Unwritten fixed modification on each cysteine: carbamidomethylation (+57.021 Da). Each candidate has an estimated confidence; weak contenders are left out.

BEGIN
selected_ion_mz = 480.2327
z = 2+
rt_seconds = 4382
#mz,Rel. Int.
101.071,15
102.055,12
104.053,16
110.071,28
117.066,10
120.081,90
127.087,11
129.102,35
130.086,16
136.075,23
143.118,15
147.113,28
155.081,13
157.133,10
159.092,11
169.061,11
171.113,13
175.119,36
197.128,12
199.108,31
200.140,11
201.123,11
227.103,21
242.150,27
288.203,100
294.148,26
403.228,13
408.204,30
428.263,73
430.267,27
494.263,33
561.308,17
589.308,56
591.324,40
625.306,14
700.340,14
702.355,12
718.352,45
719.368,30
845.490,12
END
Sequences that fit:
1) SGPEWDLR (99%)
Mods: none | Elemental formula: C42H62N12O14 | Error: +0.0 ppm | Share of listed intensity explained: 31% | Measured neutral mass: 958.451 Da
Matched peaks: Imm-E at 102.055 | a2 at 117.066 | Imm-W at 159.092 | y1 at 175.119 | y2 at 288.203 | y3 at 403.228 | y6++ at 408.204 | y4 at 589.308 | y5-H2O at 700.340 | y5 at 718.352

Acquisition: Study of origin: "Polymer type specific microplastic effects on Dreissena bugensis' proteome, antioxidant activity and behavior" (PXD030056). The sample originates from Dreissena rostriformis bugensis. The sample: material: digestive gland. Proteolytic enzyme: trypsin. Spectra from Q Exactive HF-X.